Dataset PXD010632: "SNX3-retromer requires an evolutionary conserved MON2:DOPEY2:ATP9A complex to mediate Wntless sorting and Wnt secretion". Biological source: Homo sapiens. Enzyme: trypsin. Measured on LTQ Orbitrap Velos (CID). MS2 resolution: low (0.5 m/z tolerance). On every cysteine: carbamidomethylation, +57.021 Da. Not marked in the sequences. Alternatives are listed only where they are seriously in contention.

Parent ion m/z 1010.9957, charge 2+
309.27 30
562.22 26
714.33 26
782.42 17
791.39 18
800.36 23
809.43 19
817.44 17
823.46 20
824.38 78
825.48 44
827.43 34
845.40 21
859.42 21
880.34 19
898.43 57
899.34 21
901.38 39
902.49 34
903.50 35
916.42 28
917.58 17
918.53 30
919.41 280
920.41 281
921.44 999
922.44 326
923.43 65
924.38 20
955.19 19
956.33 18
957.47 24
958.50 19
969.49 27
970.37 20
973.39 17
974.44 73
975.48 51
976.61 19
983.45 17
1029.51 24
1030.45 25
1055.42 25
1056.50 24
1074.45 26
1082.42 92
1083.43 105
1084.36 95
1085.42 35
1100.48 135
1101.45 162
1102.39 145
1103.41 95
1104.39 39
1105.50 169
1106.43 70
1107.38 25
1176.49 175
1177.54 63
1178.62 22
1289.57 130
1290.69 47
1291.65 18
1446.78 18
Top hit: GSGDVCGVLALAPGTNAGDGAR[Label:13C(6)]
Estimated probability: 90%
Other contenders: n/a
PTMs: a heavy SILAC label on R22; Elemental formula: C75[13C]6H135N27O31S; Theoretical neutral mass: 2019.9739 Da; Precursor error: +1.4 ppm; Share of listed intensity explained: 58%; Backbone bonds with an ion: 7 of 21; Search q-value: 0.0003; Protein: Probable N-acetyltransferase 14 (NAT14, Q8WUY8); Order not shown by the fragments: G1-V8, G14-D19, G20-R22
Peak labels:
309.27 30 y3
562.22 26 ?
714.33 26 ?
782.42 17 ?
791.39 18 ?
800.36 23 ?
809.43 19 ?
817.44 17 ?
823.46 20 ?
824.38 78 y9
825.48 44 y9 isotope
827.43 34 b9-H2O
845.40 21 b9
859.42 21 ?
880.34 19 ?
898.43 57 b10-H2O
899.34 21 ?
901.38 39 ?
902.49 34 ?
903.50 35 ?
916.42 28 b10
917.58 17 b10 isotope
918.53 30 ?
919.41 280 ?
920.41 281 ?
921.44 999 y10
922.44 326 y10 isotope
923.43 65 ?
924.38 20 ?
955.19 19 ?
956.33 18 ?
957.47 24 ?
958.50 19 ?
969.49 27 ?
970.37 20 ?
973.39 17 ?
974.44 73 y11-H2O
975.48 51 ?
976.61 19 ?
983.45 17 ?
1029.51 24 b11
1030.45 25 ?
1055.42 25 ?
1056.50 24 ?
1074.45 26 ?
1082.42 92 b12-H2O
1083.43 105 b12-NH3
1084.36 95 ?
1085.42 35 ?
1100.48 135 b12
1101.45 162 ?
1102.39 145 ?
1103.41 95 ?
1104.39 39 ?
1105.50 169 y12
1106.43 70 y12 isotope
1107.38 25 ?
1176.49 175 y13
1177.54 63 y13 isotope
1178.62 22 ?
1289.57 130 y14
1290.69 47 y14 isotope
1291.65 18 ?
1446.78 18 ?